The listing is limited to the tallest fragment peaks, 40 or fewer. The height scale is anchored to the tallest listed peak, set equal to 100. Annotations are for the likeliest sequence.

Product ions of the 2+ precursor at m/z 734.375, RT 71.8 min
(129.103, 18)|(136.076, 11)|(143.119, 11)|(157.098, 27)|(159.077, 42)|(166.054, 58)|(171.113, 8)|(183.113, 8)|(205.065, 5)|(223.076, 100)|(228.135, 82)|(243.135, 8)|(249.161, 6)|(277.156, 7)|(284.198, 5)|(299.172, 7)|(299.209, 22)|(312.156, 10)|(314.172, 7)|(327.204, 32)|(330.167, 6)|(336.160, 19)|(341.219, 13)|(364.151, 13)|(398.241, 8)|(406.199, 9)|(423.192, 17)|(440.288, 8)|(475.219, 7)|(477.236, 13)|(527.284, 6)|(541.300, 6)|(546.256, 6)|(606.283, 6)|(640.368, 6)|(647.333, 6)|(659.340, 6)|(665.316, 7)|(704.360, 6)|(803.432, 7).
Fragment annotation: none
Call: no confident match

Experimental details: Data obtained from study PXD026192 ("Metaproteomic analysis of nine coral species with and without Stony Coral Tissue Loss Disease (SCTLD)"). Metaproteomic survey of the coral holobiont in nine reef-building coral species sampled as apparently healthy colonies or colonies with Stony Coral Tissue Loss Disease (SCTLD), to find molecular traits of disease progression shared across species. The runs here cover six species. Sample details: organism: Pseudodiploria clivosa; material: coral nubbin (tissue with skeleton). enzyme=trypsin. Spectra were acquired on Orbitrap Fusion Lumos.